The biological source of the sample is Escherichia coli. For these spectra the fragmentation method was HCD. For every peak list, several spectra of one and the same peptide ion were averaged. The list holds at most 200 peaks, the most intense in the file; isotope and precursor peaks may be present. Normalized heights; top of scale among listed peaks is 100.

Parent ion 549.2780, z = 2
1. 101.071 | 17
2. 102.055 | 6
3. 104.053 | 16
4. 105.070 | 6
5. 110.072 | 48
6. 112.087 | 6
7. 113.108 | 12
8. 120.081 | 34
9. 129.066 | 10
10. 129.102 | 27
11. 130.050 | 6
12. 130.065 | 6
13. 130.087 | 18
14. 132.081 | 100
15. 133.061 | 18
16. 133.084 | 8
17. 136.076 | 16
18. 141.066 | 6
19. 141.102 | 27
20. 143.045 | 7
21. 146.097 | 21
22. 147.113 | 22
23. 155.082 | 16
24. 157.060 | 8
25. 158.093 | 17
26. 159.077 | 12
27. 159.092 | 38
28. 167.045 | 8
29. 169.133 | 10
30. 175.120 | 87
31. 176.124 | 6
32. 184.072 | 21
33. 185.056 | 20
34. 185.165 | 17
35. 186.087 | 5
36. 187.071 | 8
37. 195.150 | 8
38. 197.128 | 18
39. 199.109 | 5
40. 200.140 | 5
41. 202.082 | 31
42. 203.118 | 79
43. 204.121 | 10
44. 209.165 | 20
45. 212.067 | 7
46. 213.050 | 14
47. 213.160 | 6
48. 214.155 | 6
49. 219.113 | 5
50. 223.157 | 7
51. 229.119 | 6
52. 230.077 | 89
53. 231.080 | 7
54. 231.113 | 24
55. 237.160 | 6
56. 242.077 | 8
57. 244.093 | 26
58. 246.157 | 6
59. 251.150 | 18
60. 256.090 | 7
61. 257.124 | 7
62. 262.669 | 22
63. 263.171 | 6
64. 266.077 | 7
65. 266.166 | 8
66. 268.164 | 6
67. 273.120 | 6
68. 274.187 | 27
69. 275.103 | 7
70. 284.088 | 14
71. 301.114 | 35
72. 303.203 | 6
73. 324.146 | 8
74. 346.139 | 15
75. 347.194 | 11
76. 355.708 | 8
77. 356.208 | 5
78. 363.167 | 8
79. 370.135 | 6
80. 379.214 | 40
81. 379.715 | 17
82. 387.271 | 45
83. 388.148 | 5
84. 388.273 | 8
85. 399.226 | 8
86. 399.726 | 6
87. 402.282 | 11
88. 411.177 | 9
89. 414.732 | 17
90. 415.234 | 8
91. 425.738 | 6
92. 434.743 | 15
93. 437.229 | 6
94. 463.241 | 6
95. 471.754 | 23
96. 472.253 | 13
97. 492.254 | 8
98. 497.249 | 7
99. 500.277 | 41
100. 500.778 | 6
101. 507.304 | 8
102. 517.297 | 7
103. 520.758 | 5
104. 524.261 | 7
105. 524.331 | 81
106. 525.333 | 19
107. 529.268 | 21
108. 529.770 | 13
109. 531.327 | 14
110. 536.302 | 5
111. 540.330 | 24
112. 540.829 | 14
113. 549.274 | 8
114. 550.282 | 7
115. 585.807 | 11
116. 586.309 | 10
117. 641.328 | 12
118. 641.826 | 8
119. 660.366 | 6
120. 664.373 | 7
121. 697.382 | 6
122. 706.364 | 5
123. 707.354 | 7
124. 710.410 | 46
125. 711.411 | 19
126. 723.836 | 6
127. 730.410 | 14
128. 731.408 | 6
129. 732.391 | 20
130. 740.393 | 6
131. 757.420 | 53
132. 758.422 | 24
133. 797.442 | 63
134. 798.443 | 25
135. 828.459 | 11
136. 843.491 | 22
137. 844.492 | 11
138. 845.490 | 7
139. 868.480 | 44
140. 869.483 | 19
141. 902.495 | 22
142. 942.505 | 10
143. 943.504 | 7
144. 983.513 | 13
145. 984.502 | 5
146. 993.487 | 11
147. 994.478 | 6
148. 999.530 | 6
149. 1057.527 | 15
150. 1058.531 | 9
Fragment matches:
- y1, 175.12
- y2, 274.19
- y3, 387.27
- y4, 524.33
- y4(2+), 262.67
- y5, 710.41
- y5(2+), 355.71
- y6, 797.44
- y6(2+), 399.23
- y7, 868.48
- y7(2+), 434.74
- y8, 983.51
- y8(2+), 492.25
- b2, 230.08
- b3, 301.11
- b4, 388.15
- y1-NH3, 158.09
- y4-NH3, 507.30
- y5-NH3(2+), 347.19
- y7-H2O(2+), 425.74
- b2-H2O, 212.07
- b2-NH3, 213.05
- b3-NH3, 284.09
- b4-H2O, 370.14
- a2, 202.08
- a3, 273.12
- p(2+), 549.27
- SWH internal, 411.18
- WHL internal, 437.23
- SWHL internal, 524.26
- WHLV internal, 536.30
- imm H, 110.07
- imm R-NH3, 112.09
- imm W, 159.09
- y1+i, 176.12
- b2+i, 231.08
- y4(2+)+i, 263.17
- y5(2+)+i, 356.21
- y3+i, 388.27
- y6(2+)+i, 399.73
- y4+i, 525.33
- y5+i, 711.41
- y6+i, 798.44
- y7+i, 869.48
- y8+i, 984.50
Ranking:
  NDASWHLVR: high
Chemical formula: C48H72N16O14
Calculated mass: 1096.5414 Da
Protein: Transcription termination/antitermination protein NusG (nusG, P0AFG0)
Taxon: Escherichia coli
Residues the ladder does not order: none